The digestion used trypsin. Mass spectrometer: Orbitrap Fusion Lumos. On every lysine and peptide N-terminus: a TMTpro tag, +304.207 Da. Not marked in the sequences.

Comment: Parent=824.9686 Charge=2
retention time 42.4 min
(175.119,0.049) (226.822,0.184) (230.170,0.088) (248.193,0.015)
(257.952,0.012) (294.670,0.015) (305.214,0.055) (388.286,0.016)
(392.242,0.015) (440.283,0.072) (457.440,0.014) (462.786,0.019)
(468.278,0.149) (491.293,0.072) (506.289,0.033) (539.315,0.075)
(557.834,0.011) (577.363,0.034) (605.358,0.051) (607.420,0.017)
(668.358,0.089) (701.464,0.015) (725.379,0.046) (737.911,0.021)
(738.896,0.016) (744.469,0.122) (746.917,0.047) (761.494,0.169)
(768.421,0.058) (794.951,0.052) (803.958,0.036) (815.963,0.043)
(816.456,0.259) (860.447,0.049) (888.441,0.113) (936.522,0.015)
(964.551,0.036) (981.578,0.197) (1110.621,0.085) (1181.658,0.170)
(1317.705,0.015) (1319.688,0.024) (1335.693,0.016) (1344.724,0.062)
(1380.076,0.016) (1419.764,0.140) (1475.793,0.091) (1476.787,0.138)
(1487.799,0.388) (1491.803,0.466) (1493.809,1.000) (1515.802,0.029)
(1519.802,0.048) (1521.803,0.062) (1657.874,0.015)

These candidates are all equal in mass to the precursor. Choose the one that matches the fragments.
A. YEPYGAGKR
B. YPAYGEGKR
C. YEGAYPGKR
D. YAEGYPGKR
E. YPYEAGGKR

Option D. Looking at matched b and y ions, we get 5 for A, 5 for B, 9 for C, 14 for D and 5 for E.

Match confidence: 99%
Matched peaks: 816.456 is precursor-17(2+), 981.578 is y6, 1181.658 is y8, 761.494 is y4, 468.278 is b1, 744.469 is y4-17, 888.441 is b5, 668.358 is b3, 1110.621 is y7, 539.315 is b2, 440.283 is a1, 491.293 is y6(2+), 305.214 is cleaved tag, 175.119 is y1, 860.447 is a5, 725.379 is b4, 815.963 is precursor-18(2+), 964.551 is y6-17, 737.911 is b8(2+), 462.786 is y5(2+), 607.420 is y2